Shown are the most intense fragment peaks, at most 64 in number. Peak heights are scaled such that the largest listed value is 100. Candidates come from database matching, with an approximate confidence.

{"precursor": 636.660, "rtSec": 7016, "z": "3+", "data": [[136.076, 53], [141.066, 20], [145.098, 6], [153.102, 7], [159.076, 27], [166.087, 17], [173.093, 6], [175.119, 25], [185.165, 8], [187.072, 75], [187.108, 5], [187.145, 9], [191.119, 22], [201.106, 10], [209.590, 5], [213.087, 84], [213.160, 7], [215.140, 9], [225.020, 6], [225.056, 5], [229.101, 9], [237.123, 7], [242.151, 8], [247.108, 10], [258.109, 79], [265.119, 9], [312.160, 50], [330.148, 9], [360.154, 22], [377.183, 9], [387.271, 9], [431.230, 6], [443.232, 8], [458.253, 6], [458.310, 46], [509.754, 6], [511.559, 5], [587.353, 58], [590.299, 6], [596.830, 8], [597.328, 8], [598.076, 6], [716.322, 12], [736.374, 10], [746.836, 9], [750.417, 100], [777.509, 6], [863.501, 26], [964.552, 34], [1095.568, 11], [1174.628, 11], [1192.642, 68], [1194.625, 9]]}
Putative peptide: GEAFPDVPMTLYEAIVR (firm)
Modified residues: none | Source protein: Multifunctional conjugation protein TraI (traI, P14565) | Residues: 1198-1214 | Species: Escherichia coli
Peak identities: 750.42 y6, 213.09 internal PD, 258.11 b3, 187.07 b2, 1192.64 y10, 587.35 y5, 136.08 imm Y, 458.31 y4, 964.55 y8, 159.08 a2, 863.50 y7, 175.12 y1, 360.15 internal FPD, 716.32 b7, 1174.63 y10-H2O, 201.11 internal PM-CO, 330.15 internal PMT, 229.10 internal PM, 387.27 y3, 187.15 internal TL-CO, 215.14 internal TL, 443.23 internal PMTL, 185.17 internal IV-CO, 596.83 y10^2, 597.33 y10^2 M+1, 213.16 internal IV

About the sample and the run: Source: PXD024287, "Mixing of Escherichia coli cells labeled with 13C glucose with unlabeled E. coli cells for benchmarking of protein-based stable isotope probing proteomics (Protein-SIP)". Species sampled: Escherichia coli. Benchmark for protein-based stable isotope probing (Protein-SIP) algorithms. Escherichia coli was grown to near-complete labeling on M9 glucose in which 1% or 10% of the glucose was single-carbon (13C2) or fully labeled (13C1-6) 13C glucose, in triplicate cultures. Labeled cells were then mixed with unlabeled cells at fixed ratios (50% to 99% unlabeled) to test quantification of partial labeling. Experimental condition: strain: K-12; material: cell pellet; medium: M9 minimal medium with glucose. enzyme=trypsin. Data were collected with HCD fragmentation on Q Exactive Plus.